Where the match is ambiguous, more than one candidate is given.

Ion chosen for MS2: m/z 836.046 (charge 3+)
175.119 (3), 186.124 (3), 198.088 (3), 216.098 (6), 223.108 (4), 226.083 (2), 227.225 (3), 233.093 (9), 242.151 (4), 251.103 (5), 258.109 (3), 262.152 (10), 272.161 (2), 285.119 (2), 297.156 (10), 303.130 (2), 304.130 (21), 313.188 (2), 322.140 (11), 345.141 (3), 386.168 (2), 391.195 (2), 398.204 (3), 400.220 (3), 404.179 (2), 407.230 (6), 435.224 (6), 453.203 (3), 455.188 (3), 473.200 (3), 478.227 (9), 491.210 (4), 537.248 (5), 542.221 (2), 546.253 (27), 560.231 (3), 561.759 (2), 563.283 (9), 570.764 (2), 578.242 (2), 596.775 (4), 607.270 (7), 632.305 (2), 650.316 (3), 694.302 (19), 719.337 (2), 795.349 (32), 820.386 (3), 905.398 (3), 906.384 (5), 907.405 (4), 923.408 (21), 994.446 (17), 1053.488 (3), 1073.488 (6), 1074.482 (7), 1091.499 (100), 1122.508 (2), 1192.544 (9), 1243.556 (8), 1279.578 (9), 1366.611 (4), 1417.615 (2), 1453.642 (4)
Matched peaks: 175.119 y1, 262.152 y2, 391.195 y3, 478.227 y4, 607.270 y5, 694.302 y6, 795.349 y7, 923.408 y8, 994.446 y9, 1091.499 y10, 546.253 y10^2+, 1192.544 y11, 596.775 y11^2+, 1279.578 y12, 1366.611 y13, 1453.642 y14, 251.103 b2, 322.140 b3, 435.224 b4, 563.283 b5, 650.316 b6, 1053.488 b10, 905.398 y8-H2O, 906.384 y8-NH3, 453.203 y8-H2O^2+, 1073.488 y10-H2O, 537.248 y10-H2O^2+, 233.093 b2-H2O, 304.130 b3-H2O, 632.305 b6-H2O, 719.337 b7-H2O, 820.386 b8-H2O, 1122.508 b11-H2O, 223.108 a2, 407.230 a4, 198.088 internal-QS-H2O, 216.098 internal-QS, 242.151 internal-LQ, 272.161 internal-SAL, 285.119 internal-QSS-H2O, 297.156 internal-PAQ, 303.130 internal-QSS, 313.188 internal-ALQ, 398.204 internal-TPAQ, 400.220 internal-SALQ, 404.179 internal-QSST, 1074.482 y10-H2O M+1
Sequence: YSALQSSTSQSSSTPAQTSESESR, probability 99%
Cleavages seen: 19 of 23 | Measured neutral mass: 2505.116 Da | Residues whose order the peaks leave open: Y1-S2, S7-Q10

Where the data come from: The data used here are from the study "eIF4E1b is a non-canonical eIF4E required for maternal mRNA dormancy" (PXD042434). The sample analysed here came from Danio rerio. The protease used was trypsin. The experiment used HCD for fragmentation.